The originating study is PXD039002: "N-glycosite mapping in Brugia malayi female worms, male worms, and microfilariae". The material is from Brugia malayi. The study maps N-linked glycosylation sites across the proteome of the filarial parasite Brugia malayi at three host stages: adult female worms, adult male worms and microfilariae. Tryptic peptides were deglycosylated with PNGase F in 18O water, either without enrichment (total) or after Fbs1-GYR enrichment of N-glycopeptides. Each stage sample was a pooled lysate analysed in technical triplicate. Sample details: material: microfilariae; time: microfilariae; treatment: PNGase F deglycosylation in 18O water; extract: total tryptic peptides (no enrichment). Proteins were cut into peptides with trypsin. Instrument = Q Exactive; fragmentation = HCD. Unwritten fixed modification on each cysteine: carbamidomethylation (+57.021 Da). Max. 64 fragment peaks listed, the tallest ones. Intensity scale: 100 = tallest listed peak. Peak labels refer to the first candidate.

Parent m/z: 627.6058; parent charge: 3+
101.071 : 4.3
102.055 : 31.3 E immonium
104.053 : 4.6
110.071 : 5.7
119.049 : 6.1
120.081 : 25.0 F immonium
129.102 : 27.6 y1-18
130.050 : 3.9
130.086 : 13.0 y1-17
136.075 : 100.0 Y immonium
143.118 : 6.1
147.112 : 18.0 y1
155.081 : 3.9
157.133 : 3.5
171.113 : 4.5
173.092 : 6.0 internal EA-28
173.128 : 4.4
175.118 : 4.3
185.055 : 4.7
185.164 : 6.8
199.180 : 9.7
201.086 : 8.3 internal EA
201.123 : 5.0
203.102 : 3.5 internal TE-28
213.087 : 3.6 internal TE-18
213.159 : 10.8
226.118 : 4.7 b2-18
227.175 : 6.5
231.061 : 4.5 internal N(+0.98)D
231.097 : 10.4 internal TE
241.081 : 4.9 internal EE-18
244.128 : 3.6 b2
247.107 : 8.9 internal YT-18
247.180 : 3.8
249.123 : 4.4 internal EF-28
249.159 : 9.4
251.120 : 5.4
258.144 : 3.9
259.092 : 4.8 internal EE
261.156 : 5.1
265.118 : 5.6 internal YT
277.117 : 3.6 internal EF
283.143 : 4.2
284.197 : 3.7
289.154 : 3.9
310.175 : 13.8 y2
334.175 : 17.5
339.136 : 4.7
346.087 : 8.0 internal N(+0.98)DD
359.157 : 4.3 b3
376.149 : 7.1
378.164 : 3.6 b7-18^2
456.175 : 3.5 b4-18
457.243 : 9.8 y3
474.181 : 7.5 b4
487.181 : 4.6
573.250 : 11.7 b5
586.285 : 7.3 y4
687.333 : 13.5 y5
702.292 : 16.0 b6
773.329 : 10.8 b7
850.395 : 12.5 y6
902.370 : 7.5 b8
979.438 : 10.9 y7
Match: KN(+0.98)DDVEAEEYTEFYK, confident, 98%
Monoisotopic mass: 1879.8000 Da
Precursor error: -2.3 ppm
Intensity explained: 72%
From protein: BMA-ENPL-1, isoform b (bma-enpl-1, A0A1P6C609)
Measured neutral mass: 1879.796 Da
Residues the ladder does not order: K1-N2